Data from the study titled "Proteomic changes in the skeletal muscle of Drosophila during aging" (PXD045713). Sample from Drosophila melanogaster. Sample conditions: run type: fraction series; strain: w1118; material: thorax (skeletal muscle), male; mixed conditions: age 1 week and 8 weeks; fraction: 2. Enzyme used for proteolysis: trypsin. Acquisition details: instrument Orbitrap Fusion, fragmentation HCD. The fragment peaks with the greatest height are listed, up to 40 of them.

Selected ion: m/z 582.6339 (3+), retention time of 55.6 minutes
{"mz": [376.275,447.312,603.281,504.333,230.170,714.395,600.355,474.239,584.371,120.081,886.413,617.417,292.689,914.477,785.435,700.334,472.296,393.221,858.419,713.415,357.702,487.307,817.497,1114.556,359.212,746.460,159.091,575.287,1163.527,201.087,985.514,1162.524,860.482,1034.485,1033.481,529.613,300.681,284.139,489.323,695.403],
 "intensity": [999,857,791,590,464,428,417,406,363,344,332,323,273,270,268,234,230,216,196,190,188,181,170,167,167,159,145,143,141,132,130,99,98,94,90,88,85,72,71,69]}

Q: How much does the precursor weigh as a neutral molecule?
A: 1744.880 Da = 3 × (m/z − 1.00728).

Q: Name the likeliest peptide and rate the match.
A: [TMT6plex]-EDEPWFEHAK[TMT6plex]
Est. probability: 99%

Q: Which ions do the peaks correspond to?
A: 376.275 -> y1; 447.312 -> y2; 584.371 -> y3; 292.689 -> y3^2+; 713.415 -> y4; 860.482 -> y5; 359.212 -> b1; 474.239 -> b2; 603.281 -> b3; 700.334 -> b4; 886.413 -> b5; 1033.481 -> b6; 1162.524 -> b7; 695.403 -> y4-18; 575.287 -> a3; 858.419 -> a5; 284.139 -> internal PW; 120.081 -> immonium F; 159.091 -> immonium W; 230.170 -> cleaved tag; 1034.485 -> b6 iso1; 1163.527 -> b7 iso1